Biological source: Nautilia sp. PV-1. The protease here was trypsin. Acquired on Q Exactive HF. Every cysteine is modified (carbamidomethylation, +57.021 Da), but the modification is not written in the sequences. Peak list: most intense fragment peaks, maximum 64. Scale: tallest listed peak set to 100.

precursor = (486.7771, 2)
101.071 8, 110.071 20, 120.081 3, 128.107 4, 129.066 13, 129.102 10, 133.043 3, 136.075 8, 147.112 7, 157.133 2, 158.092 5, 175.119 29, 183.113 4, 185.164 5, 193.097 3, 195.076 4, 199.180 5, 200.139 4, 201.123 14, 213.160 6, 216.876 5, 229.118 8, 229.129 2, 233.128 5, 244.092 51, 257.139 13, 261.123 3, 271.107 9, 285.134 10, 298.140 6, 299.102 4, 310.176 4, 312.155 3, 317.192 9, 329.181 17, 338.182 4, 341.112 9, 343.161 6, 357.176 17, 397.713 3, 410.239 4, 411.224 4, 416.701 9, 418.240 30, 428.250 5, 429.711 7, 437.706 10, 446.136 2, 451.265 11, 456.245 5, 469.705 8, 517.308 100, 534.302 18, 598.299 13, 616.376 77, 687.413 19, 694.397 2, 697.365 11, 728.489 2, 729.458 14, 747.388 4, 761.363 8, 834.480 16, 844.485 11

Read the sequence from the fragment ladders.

The precursor, m/z 486.7771 with charge state 2+, has neutral mass 971.540 Da.

y series (read from the C-terminus; start 19.018, water plus a proton):
y1 175.119: +156.101 = R
y3 317.192: +142.073 = possibly A + A
y4 418.240: +101.048 = T
y5 517.308: +99.068 = V
y6 616.376: +99.068 = V
y7 729.458: +113.082 = L/I
y8 844.485: +115.027 = D
From the final y ion to the full peptide (MH+): 128.06 = maybe Q, or A + G; order not shown

The b ladder begins at 1.007 (a proton) and is read from the N-terminus:
b(n) 129.066: +128.059 = maybe Q, or A + G; order not shown
b(n) 244.092: +115.026 = D
b(n) 357.176: +113.084 = L/I
b(n) 456.245: +99.069 = V

Partial sequence: <gap 128.059>DLVVT<gap 142.073>R. Leu and Ile weigh the same, so both are written L.

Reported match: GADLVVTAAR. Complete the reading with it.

The gap of 128.059 is GA, calculated 128.059.
The gap of 142.073 is AA, calculated 142.074.
The peptide's calculated mass is 971.540 Da.

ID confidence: secure
Annotation: 175.119 -> y1+, 317.192 -> y3+, 418.240 -> y4+, 517.308 -> y5+, 616.376 -> y6+, 729.458 -> y7+, 844.485 -> y8+, 129.066 -> b2+, 244.092 -> b3+, 357.176 -> b4+, 456.245 -> b5+, 158.092 -> y1-NH3+, 229.129 -> y2-NH3+, 101.071 -> a2+, 329.181 -> a4+, 428.250 -> a5+, 183.113 -> int(VT-H2O), 185.164 -> int(LV-CO), 201.123 -> int(VT), 213.160 -> int(LV), 229.118 -> int(DL)